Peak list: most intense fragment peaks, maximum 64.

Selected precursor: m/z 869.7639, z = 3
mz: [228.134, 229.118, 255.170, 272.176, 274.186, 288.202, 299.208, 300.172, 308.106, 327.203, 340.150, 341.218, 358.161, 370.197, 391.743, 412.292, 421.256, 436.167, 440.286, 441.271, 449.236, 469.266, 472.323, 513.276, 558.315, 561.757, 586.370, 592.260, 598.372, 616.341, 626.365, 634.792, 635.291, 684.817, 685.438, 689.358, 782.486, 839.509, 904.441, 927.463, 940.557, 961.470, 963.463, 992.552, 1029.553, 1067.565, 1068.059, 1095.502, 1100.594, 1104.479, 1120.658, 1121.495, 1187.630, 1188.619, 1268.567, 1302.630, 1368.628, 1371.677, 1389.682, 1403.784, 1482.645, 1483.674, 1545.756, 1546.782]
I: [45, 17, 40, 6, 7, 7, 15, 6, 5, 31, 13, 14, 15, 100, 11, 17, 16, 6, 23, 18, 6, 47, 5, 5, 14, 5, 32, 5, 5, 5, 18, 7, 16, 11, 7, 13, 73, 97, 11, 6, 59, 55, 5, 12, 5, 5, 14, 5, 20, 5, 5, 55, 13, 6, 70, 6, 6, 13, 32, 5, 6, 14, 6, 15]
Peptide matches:
* GGLVLWC(cam)FQGVSDSC(cam)TGPVNALIR picked at isotope +1, medium, 65%
* GGLVLWC(cam)FQ(deam)GVSDSC(cam)TGPVNALIR, very low, 25%
Either deamidation, or the instrument picked a heavier isotope.
Protein match: Signal recognition particle receptor subunit alpha (SRPRA, P08240); Residues: 11-34; Species: Homo sapiens
Assignments (top candidate):
ion	m/z
b3	228.134
internal-LW-CO	272.176
y2	288.202
a4	299.208
internal-LW	300.172
internal-C(cam)F	308.106
b4	327.203
y7^2+	391.743
a5	412.292
internal-C(cam)FQ	436.167
b5	440.286
y4	472.323
y5	586.370
a6	598.372
b6	626.365
y6	685.438
y7	782.486
y8	839.509
y9	940.557
y10	1100.594
y11	1187.630
y12	1302.630
y13-H2O	1371.677
y13	1389.682
y15	1545.756

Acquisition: The sample derives from Homo sapiens. Recorded for this sample: run type: fraction series; strain: MHCC97H; material: cells; health: hepatocellular carcinoma; method: Q Exactive, data-dependent LC-MS/MS; fraction: fraction 19. Peptide fragmentation: HCD.